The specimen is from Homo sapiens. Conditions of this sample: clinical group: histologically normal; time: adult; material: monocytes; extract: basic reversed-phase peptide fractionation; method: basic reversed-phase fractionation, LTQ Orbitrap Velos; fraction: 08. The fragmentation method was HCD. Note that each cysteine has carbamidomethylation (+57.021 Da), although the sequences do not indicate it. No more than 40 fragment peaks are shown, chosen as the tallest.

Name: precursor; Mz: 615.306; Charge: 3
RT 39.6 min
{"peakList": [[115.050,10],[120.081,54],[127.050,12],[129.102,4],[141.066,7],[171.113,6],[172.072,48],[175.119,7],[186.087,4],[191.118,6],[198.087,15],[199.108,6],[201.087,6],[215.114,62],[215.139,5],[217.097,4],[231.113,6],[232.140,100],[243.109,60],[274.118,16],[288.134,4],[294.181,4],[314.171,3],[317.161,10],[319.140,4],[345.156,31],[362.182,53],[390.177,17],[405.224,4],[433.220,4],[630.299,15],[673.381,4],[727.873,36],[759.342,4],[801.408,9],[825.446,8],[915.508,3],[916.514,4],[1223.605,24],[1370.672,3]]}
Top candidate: GGGAFPTIVEREPWDGR, 99%
Molecular formula: C82H122N24O25
Calculated mass: 1842.9013 Da
Bonds covered: 8 of 16
From protein: Protein disulfide-isomerase A6 (PDIA6, Q15084)
Organism: Homo sapiens
Neutral mass: 1842.896 Da
Stretches of unproven order: P6-R11, P13-D15
Annotation: 175.119 is y1, 232.140 is y2, 630.299 is y5, 759.342 is y6, 727.873 is y12++, 801.408 is y13++, 115.050 is b2, 172.072 is b3, 243.109 is b4, 390.177 is b5, 215.114 is y2-NH3, 362.182 is a5, 171.113 is int. PT-CO, 186.087 is int. GGA, 199.108 is int. PT, 215.139 is int. TI, 120.081 is immonium F